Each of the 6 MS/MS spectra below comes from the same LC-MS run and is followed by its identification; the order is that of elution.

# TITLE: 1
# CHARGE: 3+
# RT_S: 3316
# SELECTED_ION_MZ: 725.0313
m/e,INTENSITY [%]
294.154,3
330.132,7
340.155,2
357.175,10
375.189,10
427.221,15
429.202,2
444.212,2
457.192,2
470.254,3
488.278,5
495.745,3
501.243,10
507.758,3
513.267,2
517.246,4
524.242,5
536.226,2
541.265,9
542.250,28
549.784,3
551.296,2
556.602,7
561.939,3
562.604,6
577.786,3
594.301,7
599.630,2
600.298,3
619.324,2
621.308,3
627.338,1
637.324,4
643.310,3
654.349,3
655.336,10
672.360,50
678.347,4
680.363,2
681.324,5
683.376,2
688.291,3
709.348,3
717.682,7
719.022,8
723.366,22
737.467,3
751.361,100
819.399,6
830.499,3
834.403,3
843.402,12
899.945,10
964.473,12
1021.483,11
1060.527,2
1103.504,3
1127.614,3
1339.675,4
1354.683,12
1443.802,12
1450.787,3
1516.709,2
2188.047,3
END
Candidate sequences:
1) SVRRSYSSSSGSLM[+15.9949]PSLENL (confidence 90%)
Modifications: oxidation on M14; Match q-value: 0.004; Precursor neutral mass: 2172.072 Da
Interpreted peaks:
375.189 y3
488.278 y4
672.360 y6
819.399 y7
577.786 b11^2
621.308 b12^2
1354.683 b13
751.361 b14^2
843.402 b16^2
899.945 b17^2
964.473 b18^2
1021.483 b19^2
357.175 y3-H2O
654.349 y6-H2O
655.336 y6-NH3
834.403 b16-H2O^2
719.022 parent-H2O^3
427.221 int PSLE
444.212 int SLEN
541.265 int PSLEN

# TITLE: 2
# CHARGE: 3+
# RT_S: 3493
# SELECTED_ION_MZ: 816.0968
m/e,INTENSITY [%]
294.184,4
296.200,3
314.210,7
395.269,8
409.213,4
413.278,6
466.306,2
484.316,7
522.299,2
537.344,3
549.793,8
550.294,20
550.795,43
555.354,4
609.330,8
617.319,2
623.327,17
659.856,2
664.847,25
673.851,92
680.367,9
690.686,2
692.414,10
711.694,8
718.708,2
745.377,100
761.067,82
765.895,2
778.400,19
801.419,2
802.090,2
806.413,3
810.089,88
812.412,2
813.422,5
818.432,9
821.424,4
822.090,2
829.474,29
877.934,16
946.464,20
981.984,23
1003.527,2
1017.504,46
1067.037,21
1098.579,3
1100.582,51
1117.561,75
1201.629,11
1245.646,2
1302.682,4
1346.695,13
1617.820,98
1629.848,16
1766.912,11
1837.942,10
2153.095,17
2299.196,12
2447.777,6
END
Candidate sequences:
1) LVTVAAHHPGDFTPSVHASLDKF (confidence 99%)
Modifications: none; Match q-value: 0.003; Precursor neutral mass: 2445.269 Da
Interpreted peaks:
294.184 y2
409.213 y3
522.299 y4
609.330 y5
680.367 y6
1003.527 y9
1100.582 y10
550.795 y10^2
1201.629 y11
877.934 y16^2
946.464 y17^2
981.984 y18^2
1017.504 y19^2
1067.037 y20^2
711.694 y20^3
1117.561 y21^2
745.377 y21^3
778.400 y22^3
314.210 b3
413.278 b4
484.316 b5
555.354 b6
692.414 b7
829.474 b8
1098.579 b11
549.793 b11^2
1245.646 b12
623.327 b12^2
1346.695 b13
673.851 b13^2
765.895 b15^2
1629.848 b16
1766.912 b17
1837.942 b18
2153.095 b21
296.200 b3-H2O
395.269 b4-H2O
466.306 b5-H2O
537.344 b6-H2O
664.847 b13-H2O^2
810.089 parent-H2O^3

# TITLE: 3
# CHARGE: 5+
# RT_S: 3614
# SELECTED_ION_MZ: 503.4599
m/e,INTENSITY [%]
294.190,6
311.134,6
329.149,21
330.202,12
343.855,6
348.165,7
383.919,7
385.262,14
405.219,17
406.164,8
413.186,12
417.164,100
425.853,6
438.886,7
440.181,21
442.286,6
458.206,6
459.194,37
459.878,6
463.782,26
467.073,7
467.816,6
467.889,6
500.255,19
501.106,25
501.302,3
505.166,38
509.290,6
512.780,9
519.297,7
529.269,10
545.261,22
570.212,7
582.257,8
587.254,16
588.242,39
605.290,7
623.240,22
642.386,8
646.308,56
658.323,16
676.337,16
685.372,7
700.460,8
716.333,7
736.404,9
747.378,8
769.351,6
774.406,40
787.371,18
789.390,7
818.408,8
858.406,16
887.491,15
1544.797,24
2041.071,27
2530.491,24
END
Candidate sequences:
1) [+42.0106]-SQAEFEKAAEEVKHLKTKPADD (confidence 90%)
Modifications: acetylation on the N-terminus; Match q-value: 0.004; Precursor neutral mass: 2512.263 Da
Interpreted peaks:
417.164 y4
545.261 y5
646.308 y6
774.406 y7
887.491 y8
512.780 y9^2
329.149 b3
311.134 b3-H2O
440.181 b4-H2O
587.254 b5-H2O
588.242 b5-NH3
405.219 int FEK
406.164 int EFE

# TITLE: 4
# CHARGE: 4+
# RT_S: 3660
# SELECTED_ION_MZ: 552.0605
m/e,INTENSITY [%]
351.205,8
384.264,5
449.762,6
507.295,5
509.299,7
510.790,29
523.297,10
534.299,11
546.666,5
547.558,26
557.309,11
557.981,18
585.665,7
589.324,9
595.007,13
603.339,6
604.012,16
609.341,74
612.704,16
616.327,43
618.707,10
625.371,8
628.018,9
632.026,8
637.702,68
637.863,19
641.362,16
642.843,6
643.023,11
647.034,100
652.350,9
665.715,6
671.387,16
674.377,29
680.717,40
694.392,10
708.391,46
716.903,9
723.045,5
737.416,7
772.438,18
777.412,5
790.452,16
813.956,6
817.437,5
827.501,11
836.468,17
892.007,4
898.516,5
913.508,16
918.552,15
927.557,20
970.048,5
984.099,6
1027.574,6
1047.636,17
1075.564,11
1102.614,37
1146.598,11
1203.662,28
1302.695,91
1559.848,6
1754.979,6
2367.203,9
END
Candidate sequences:
1) GVKVERQTFGEAIKQPGITF (confidence 99%)
Modifications: none; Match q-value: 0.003; Precursor neutral mass: 2204.213 Da
Interpreted peaks:
534.299 y5
790.452 y7
384.264 b4
898.516 b8
449.762 b8^2
523.297 b9^2
1102.614 b10
616.327 b11^2
1302.695 b12
708.391 b13^2
772.438 b14^2
836.468 b15^2
557.981 b15^3
913.508 b17^2
609.341 b17^3
970.048 b18^2
647.034 b18^3
680.717 b19^3
1027.574 b9-H2O
642.843 b12-H2O^2
547.558 parent-H2O^4

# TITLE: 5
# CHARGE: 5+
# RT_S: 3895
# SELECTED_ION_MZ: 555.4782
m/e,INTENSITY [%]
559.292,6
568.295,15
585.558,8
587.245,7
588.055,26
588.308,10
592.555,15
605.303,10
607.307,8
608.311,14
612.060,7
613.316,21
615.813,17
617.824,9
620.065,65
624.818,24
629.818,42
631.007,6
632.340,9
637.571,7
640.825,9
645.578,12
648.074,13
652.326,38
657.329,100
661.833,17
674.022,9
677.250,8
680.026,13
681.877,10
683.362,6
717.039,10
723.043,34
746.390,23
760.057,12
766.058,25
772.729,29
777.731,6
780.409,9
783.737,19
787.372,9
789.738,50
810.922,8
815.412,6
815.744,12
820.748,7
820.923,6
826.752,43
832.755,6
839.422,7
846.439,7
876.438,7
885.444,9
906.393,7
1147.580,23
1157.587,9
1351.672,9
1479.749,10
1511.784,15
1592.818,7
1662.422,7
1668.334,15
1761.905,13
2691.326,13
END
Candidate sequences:
1) [+42.0106]-SQAEFEKAAEEVKHLKTKPADDEM (confidence 85%)
2) something unlisted (confidence 15%)
Modifications: acetylation on the N-terminus; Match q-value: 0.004; Precursor neutral mass: 2772.355 Da
Interpreted peaks:
677.250 y6
906.393 y8
1147.580 y10
820.923 y14^2
885.444 y15^2
772.729 y20^3
815.744 y21^3
839.422 y22^3
876.438 y15-H2O^2
587.245 b5-H2O

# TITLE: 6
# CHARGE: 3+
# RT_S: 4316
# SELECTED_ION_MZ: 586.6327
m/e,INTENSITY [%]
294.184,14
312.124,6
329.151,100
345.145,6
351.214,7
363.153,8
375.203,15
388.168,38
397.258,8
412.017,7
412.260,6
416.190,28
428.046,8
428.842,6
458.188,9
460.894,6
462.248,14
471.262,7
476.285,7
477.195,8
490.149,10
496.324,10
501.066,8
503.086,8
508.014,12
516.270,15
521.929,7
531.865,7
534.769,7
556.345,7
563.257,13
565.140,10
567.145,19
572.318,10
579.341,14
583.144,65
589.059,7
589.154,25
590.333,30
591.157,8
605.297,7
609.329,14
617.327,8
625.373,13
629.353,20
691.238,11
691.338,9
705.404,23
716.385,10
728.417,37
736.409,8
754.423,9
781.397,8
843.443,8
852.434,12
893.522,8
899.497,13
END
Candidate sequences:
1) [+42.0106]-SQAEFEKAAEEVKHL (confidence 90%)
Modifications: acetylation on the N-terminus; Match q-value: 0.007; Precursor neutral mass: 1756.876 Da
Interpreted peaks:
397.258 y3
496.324 y4
625.373 y5
754.423 y6
329.151 b3
458.188 b4
736.409 y6-H2O
312.124 b3-NH3

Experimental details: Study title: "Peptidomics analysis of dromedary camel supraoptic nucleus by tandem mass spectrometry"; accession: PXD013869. Organism of origin: Camelus dromedarius. Seasonal peptidomics of the dromedary camel supraoptic nucleus, part of a study linking hypothalamo-neurohypophyseal system adaptation to summer dehydration. Tissue extracts from summer (n=3) and winter (n=4) animals were pooled by season, fractionated by HPLC, and peptide-containing fractions were characterized by LC-MS/MS for qualitative comparison. Sample details: run type: fraction series; material: supraoptic nucleus; setting: winter; extract: aqueous 2,5-dihydroxybenzoic acid extract, C18 HPLC fraction. Peptides analyzed as is, no protease digest. MS/MS acquired on impact HD.